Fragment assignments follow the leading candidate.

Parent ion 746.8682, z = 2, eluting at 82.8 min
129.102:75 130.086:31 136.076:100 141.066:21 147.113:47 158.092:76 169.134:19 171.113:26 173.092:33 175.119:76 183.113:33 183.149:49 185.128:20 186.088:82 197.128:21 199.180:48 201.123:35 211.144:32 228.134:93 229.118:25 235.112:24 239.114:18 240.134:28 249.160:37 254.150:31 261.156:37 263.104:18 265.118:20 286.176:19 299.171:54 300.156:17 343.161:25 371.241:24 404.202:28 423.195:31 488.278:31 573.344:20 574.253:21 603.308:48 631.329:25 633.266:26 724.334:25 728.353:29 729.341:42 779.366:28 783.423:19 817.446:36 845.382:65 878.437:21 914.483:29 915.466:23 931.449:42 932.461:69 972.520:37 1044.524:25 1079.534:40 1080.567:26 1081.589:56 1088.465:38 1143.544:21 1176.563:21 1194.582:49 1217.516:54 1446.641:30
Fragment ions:
  129.10 y1-H2O
  130.09 y1-NH3
  147.11 y1
  158.09 a2
  186.09 b2
  261.16 y2
  299.17 b3
  300.16 internal ALD
  343.16 internal IDN
  488.28 y4
  603.31 y5
  817.45 y7
  932.46 y8
  1079.53 y9
  1176.56 y10-H2O
  1194.58 y10
Proposed sequence: NALDFDTIDNLNK
Certainty: 99%
Formula: C64H101N17O24; Monoisotopic mass: 1491.7205 Da; Backbone bonds with an ion: 9 of 12; Observed mass: 1491.722 Da

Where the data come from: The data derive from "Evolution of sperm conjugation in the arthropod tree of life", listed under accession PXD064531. Sample details: organism: Cuerna striata; material: spermatostyles (pooled from several males); extract: SDS-PAGE gel slice, in-gel tryptic digest; fraction: gel slice 3. The peptides result from digestion with trypsin. The instrument was Orbitrap Fusion Lumos.